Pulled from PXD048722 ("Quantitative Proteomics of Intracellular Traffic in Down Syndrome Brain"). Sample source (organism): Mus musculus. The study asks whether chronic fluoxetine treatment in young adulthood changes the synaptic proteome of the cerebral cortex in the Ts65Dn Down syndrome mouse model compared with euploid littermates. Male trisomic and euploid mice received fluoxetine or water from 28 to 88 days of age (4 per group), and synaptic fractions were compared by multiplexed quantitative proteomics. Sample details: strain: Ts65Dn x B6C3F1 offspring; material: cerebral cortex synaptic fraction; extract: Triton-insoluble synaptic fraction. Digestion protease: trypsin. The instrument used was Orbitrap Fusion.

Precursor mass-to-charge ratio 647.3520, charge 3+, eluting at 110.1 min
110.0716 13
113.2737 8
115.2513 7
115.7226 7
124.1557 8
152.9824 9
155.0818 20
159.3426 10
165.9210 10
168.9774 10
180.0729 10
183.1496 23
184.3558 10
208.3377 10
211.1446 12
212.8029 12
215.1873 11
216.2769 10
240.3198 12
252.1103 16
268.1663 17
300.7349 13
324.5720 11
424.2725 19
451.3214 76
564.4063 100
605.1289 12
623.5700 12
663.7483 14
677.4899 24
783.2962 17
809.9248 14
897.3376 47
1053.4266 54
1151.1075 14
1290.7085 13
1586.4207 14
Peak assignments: 564.4063 is y2, 451.3214 is y1, 1053.4266 is b10, 897.3376 is b8, 677.4899 is y3, 183.1496 is int PL-CO, 155.0818 is int GP, 783.2962 is b7, 268.1663 is int GPL, 252.1103 is b2, 110.0716 is imm. H, 211.1446 is int PL
Candidate: HNEETGDNVGPLIIK[+304.2071]
P(correct): 0.99
Modified residues: a TMTpro tag on K15
Elemental formula: C78[13C]7H139N21[15N]2O28
Monoisotopic mass: 1939.0335 Da
Precursor error: +0.3 ppm
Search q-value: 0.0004
Species: Mus musculus